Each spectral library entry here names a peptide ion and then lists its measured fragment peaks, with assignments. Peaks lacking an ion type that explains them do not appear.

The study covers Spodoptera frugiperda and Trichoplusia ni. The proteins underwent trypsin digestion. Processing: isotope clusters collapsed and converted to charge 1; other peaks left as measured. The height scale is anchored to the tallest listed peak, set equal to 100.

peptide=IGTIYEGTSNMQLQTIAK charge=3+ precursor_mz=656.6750
129.102|7 "y1-H2O"
130.086|5 "y1-NH3"
136.076|11 "imm Y"
147.113|15 "y1"
159.076|6 "int(GT)"
171.113|12 "b2"
187.145|11 "int(TI-CO)"
202.082|7 "int(SN)"
215.139|7 "int(TI)"
218.150|31 "y2"
242.150|7 "int(QL)"
254.150|30 "b3-H2O"
260.106|7 "int(MQ)"
265.119|6 "int(YE-CO)"
272.160|20 "b3"
293.112|13 "int(YE)"
325.187|12 "int(LQT-H2O)"
331.235|13 "y3"
343.199|12 "int(LQT)"
350.137|6 "int(YEG)"
367.233|8 "b4-H2O"
432.283|34 "y4"
435.223|7 "int(GTIY)"
530.297|8 "b5-H2O"
542.331|8 "y5-H2O"
543.318|16 "y5-NH3"
548.308|5 "b5"
560.343|42 "y5"
659.342|10 "b6-H2O"
673.426|100 "y6"
677.350|6 "b6"
716.360|5 "b7-H2O"
734.370|5 "b7"
783.474|6 "y7-H2O"
784.464|32 "y7-NH3"
801.485|72 "y7"
817.410|10 "b8-H2O"
904.439|7 "b9-H2O"
932.531|28 "y8"
1018.488|22 "b10-H2O"
1036.494|12 "b10"
1046.570|13 "y9"
1133.599|11 "y10"
1167.528|8 "b11"
1291.668|6 "y12"
Est. probability: 99%